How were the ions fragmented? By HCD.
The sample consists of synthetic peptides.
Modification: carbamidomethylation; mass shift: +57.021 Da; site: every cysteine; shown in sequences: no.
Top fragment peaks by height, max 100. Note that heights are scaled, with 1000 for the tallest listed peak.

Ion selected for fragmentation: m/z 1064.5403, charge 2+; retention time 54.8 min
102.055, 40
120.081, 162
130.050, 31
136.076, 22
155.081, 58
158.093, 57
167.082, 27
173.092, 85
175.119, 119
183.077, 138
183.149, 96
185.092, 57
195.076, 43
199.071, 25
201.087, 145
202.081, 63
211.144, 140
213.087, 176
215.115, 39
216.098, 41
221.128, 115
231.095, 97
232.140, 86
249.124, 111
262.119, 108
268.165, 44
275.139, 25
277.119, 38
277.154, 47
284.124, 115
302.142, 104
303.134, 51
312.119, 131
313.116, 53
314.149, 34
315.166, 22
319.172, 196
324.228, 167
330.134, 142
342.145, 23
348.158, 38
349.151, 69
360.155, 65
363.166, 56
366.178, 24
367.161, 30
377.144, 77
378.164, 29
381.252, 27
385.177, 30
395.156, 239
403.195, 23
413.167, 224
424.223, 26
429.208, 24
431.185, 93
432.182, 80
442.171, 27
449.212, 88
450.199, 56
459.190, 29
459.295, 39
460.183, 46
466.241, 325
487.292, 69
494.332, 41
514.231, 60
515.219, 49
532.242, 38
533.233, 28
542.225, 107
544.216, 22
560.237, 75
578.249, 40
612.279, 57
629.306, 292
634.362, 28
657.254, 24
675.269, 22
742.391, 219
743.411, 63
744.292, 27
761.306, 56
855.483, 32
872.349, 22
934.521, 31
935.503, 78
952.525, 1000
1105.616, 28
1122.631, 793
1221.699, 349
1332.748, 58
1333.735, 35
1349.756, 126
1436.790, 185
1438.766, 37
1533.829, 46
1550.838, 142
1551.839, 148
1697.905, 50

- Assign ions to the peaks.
  175.12 [y1 +R], 232.14 [y2 +G], 319.17 [y3 +S], 466.24 [y4 +F], 629.31 [y5 +Y], 742.39 [y6 +L], 855.48 [y7 +I], 952.53 [y8 +P], 1122.63 [y10 +GL], 1221.70 [y11 +V], 1349.76 [y12 +Q], 1436.79 [y13 +S], 1550.84 [y14 +N], 1697.91 [y15 +F], 201.09 [b2 +EA], 330.13 [b3 +E], 578.25 [b5 +TF], 158.09 [y1-NH3], 215.12 [y2-NH3], 302.14 [y3-NH3], 449.21 [y4-NH3], 612.28 [y5-NH3], 934.52 [y8-H2O], 935.50 [y8-NH3], 1105.62 [y10-NH3], 183.08 [b2-H2O], 312.12 [b3-H2O], 413.17 [b4-H2O], 560.24 [b5-H2O], 675.27 [b6-NH3], 761.31 [b7-H2O], 102.06 [a1], 173.09 [a2], 183.15 [int LP-CO], 202.08 [int NS], 211.14 [int LP], 216.10 [int SQ], 221.13 [int TF-CO], 249.12 [int TF], 262.12 [int FN], 268.17 [int GLP], 277.15 [int LY], 315.17 [int SQV], 324.23 [int LPI], 349.15 [int FNS], 360.16 [int ETF-H2O], 363.17 [int TFN], 378.16 [int ETF], 381.25 [int GLPI], 424.22 [int LYF], 429.21 [int NSQV], 450.20 [int TFNS], 487.29 [int PILY], 634.36 [int PILYF], 120.08 [Imm-F], 136.08 [Imm-Y], 1551.84 [y14 isotope]

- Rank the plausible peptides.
  EAETFNSQVGLPILYFSGR
Posterior probability: 99%

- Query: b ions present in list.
  b2, b3 and b5.

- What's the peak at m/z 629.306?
  m/z 629.306 is due to y5, that is, the last 5 residues (YFSGR), charge 1+.

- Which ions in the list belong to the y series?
  y1, y2, y3, y4, y5, y6, y7, y8, y10, y11, y12, y13, y14 and y15.

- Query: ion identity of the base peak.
  m/z 952.525, ion y8, the last 8 residues (PILYFSGR), charge 1+.